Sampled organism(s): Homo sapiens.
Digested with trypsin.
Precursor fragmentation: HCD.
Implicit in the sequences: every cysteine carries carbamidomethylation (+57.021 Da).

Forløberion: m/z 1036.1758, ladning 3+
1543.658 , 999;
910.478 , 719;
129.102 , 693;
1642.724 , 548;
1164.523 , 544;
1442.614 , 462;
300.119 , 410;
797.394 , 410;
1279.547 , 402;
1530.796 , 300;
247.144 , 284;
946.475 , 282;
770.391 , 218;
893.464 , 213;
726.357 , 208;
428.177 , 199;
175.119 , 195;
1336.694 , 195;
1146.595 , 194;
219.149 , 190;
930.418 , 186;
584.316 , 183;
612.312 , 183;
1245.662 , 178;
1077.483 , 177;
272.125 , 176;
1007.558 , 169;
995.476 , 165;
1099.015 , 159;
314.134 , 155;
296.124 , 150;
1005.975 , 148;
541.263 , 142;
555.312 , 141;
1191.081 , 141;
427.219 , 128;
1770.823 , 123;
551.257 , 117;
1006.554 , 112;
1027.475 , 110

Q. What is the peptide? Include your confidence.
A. VFLDHNALPDTLKVTYDSFCSNGVTHR (near certain)

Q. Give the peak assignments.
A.
- y13, 1543.658
- b8, 910.478
- y14, 1642.724
- y10, 1164.523
- y12, 1442.614
- b7, 797.394
- y11, 1279.547
- b2, 247.144
- y7, 770.391
- b6, 726.357
- y1, 175.119
- b12, 1336.694
- a2, 219.149
- y8, 930.418
- a5, 584.316
- b5, 612.312
- y9, 1077.483
- y19²⁺, 1099.015
- int. PDT, 314.134
- int. PDT-H2O, 296.124
- int. PDTLK, 555.312
- y21²⁺, 1191.081
- int. LPDT, 427.219
- y15, 1770.823

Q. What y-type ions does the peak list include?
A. y1, y7, y8, y9, y10, y11, y12, y13, y14, y15, y19 and y21.